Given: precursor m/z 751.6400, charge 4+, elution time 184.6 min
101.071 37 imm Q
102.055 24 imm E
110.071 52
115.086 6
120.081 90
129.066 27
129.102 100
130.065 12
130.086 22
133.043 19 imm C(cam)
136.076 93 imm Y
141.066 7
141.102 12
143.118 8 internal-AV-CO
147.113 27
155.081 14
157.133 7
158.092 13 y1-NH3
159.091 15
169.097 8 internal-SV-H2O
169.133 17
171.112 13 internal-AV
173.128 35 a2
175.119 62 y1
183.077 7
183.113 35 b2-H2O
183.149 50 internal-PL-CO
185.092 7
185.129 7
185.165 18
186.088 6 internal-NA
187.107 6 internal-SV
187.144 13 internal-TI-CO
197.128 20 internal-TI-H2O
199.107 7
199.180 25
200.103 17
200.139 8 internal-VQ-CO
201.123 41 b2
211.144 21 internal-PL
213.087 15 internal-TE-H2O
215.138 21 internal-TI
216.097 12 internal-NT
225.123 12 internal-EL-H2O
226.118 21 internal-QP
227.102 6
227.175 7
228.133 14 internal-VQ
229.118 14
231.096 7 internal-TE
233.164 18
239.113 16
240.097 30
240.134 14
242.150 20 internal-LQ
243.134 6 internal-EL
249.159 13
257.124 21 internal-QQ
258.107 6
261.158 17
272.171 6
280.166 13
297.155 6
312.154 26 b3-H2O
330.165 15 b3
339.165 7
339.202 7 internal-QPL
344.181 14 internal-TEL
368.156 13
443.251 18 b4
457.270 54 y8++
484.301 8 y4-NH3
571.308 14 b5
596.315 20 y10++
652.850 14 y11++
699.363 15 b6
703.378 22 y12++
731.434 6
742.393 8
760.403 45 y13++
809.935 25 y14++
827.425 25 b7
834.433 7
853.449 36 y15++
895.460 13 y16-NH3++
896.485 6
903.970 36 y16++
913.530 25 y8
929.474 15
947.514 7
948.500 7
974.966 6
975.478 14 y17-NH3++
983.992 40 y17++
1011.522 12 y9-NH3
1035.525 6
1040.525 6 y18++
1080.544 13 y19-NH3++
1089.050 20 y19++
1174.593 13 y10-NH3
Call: VTELQQQPLC[Carbamidomethyl]TSVNTIYDNAVQGLRR - 99%
Modified residues: carbamidomethylation on C10; Elemental formula: C127H211N39O43S; Error: +2.2 ppm; From protein: Leucine-rich repeat-containing protein 59 (LRRC59, Q96AG4); Taxon: Homo sapiens; Residues the ladder does not order: V1-T2, Y17-D18, N19-R25

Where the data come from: The biological source of the sample is Homo sapiens. The sample: material: fibroblast cells; treatment: interleukin 1-beta; extract: nuclear protein fraction; method: data-dependent LC-MS/MS, Q Exactive, label-free. Digested with trypsin. Fragmentation: HCD.